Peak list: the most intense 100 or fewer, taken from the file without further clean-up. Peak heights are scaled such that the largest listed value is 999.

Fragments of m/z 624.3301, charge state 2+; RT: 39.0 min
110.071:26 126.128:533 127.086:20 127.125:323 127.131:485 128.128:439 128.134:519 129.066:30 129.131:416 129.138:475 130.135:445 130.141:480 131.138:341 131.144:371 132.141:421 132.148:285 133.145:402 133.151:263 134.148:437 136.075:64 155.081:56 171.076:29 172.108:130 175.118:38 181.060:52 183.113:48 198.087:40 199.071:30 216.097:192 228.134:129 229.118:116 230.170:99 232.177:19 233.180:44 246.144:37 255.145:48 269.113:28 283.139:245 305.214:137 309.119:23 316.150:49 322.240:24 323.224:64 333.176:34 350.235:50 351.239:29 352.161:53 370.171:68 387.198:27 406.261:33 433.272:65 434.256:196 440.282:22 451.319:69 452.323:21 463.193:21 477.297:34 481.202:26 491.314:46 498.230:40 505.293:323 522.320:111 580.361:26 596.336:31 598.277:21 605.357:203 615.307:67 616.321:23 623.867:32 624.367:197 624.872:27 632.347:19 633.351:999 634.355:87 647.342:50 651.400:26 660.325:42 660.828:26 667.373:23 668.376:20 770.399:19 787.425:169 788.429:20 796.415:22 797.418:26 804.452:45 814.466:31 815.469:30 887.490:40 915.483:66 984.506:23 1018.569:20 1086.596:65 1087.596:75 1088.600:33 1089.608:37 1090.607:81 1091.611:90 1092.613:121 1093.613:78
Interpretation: [+304.2071]-EAQPGQSQV
Probability: 0.99
Elemental formula: C46[13C]7H87N13[15N]2O19 | Error: -1.7 ppm | Bond coverage: 6 of 8 | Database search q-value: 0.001 | Source protein: Latent-transforming growth factor beta-binding protein 1 (LTBP1, Q14766) | Observed mass: 1246.646 Da | Order not shown by the fragments: P4-G5, Q8-V9
Fragment matches: 126.128 (tag reporter), 127.086 (internal-PG-CO), 127.125 (tag reporter), 127.131 (tag reporter), 128.128 (tag reporter), 128.134 (tag reporter), 129.131 (tag reporter), 129.138 (tag reporter), 130.135 (tag reporter), 130.141 (tag reporter), 131.138 (tag reporter), 131.144 (tag reporter), 132.141 (tag reporter), 132.148 (tag reporter), 133.145 (tag reporter), 133.151 (tag reporter), 134.148 (tag reporter), 155.081 (internal-PG), 198.087 (internal-QS-H2O), 216.097 (internal-QS), 228.134 (y2-H2O), 229.118 (y2-NH3), 246.144 (y2), 283.139 (internal-QPG), 305.214 (whole tag), 316.150 (y3-NH3), 333.176 (y3), 370.171 (internal-PGQS), 406.261 (a1), 434.256 (b1), 477.297 (a2), 498.230 (internal-PGQSQ), 505.293 (b2), 598.277 (y6-NH3), 605.357 (a3), 615.307 (y6), 616.321 (b3-NH3), 633.351 (b3), 634.355 (b3 isotope), 770.399 (b5-NH3), 787.425 (b5), 788.429 (b5 isotope), 887.490 (a6), 915.483 (b6), 984.506 (b7-H2O)

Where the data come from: Source species: Homo sapiens. The digesting enzyme was trypsin. Fragmentation was carried out by HCD, with Orbitrap Exploris 480 as the instrument.